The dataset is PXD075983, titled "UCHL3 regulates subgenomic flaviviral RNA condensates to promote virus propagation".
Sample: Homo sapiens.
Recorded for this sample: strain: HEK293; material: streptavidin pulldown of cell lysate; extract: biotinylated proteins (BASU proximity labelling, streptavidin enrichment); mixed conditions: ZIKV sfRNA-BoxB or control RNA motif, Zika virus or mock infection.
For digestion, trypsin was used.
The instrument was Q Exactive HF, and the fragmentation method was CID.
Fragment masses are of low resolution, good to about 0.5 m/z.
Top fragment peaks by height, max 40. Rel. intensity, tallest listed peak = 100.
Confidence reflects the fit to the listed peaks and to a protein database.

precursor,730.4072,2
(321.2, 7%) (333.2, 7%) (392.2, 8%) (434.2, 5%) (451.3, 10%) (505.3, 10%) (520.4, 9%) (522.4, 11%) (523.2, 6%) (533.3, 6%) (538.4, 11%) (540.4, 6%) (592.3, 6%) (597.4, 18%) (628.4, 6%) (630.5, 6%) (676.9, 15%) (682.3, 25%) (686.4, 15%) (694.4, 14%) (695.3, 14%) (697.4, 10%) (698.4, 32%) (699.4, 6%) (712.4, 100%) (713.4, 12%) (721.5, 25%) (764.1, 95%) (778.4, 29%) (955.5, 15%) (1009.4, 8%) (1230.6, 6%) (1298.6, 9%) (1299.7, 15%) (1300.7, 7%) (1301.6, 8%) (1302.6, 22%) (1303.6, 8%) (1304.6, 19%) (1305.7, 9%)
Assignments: 451.3 y1, 522.4 y2, 682.3 y3, 955.5 y6, 392.2 b1, 505.3 b2, 592.3 b3, 778.4 b5, 1009.4 b7, 434.2 y1-NH3, 721.5 p-H2O++
Rank 1: (tmtpro)-SISADC(cam)AK(tmtpro) 99%
Modified residues: a TMTpro tag on the N-terminus, carbamidomethylation on C6 and a TMTpro tag on K8
Theoretical neutral mass: 1458.7998 Da
Error: +0.1 ppm
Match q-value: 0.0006
Protein's organism: Homo sapiens
Measured neutral mass: 1458.800 Da